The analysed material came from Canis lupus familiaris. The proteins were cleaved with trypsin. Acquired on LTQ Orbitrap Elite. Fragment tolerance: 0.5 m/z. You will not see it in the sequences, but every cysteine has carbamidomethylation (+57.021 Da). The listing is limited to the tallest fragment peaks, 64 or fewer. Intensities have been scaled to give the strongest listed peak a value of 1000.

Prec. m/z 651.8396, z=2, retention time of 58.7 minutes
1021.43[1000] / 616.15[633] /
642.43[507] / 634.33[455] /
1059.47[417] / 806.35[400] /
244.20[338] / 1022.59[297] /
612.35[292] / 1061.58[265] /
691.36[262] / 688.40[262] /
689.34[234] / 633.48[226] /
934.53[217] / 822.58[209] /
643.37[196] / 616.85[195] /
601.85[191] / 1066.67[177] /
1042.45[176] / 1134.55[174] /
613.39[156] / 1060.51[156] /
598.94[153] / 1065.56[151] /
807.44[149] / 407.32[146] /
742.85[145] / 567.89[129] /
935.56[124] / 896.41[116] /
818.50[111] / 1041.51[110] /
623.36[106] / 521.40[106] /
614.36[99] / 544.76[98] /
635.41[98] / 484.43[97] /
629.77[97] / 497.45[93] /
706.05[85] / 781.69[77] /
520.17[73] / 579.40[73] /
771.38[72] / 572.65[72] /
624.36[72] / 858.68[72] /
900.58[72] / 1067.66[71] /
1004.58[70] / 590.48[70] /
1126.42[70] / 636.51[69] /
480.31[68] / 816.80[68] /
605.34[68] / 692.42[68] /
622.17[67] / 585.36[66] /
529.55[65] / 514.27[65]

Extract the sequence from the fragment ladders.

Precursor m/z 651.8396, charge 2+, neutral mass 1301.665 Da.

y series, read from the C-terminus, beginning at water plus a proton (19.018):
y2 244.20: +225.18 = a gap that fits K/Q + P (order open)
y3 407.32: +163.12 = Y
y4 520.17: +112.85 = L/I
y5 634.33: +114.16 = N
y6 691.36: +57.03 = G
y7 806.35: +114.99 = D
y8 934.53: +128.18 = K/Q
y9 1021.43: +86.90 = S
y10 1134.55: +113.12 = L/I
Subtracting the last y ion from MH+: 168.12 = a gap that fits A + P (order open)

Reading from the N-terminal end, the b series starts at a proton (1.007):
b? 612.35: +611.34 = an unresolved gap
b? 896.41: +284.06 = a gap that fits F + H, or H + M(+15.99), or K/Q + R (order open)
b? 1059.47: +163.06 = Y
Interval from the last b ion to the full peptide (MH+ less H2O): 225.19 = a gap that fits K/Q + P (order open)

Together the steps give <gap 168.12>LS(K/Q)DGNLY<gap 225.18>, with each open stretch written as its mass. Read L as L or I.

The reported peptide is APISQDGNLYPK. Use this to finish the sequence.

The gap of 168.12 is AP, calculated 168.090.
The gap of 225.18 is PK, calculated 225.148.
Calculated mass 1301.662 Da; observed 1301.665 Da.

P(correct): 99%
Peaks accounted for: 1021.43 -> y9, 616.15 -> y11++, 642.43 -> precursor-H2O++, 634.33 -> y5, 1059.47 -> b10, 806.35 -> y7, 244.20 -> y2, 1022.59 -> y9 13C, 612.35 -> b6, 691.36 -> y6, 934.53 -> y8, 1042.45 -> b10-NH3, 1134.55 -> y10, 613.39 -> b6 13C, 1060.51 -> b10 13C, 807.44 -> y7 13C, 407.32 -> y3, 567.89 -> y10++, 935.56 -> y8 13C, 896.41 -> b9, 1041.51 -> b10-H2O, 635.41 -> y5 13C, 520.17 -> y4, 1004.58 -> y9-NH3, 480.31 -> b5-NH3, 692.42 -> y6 13C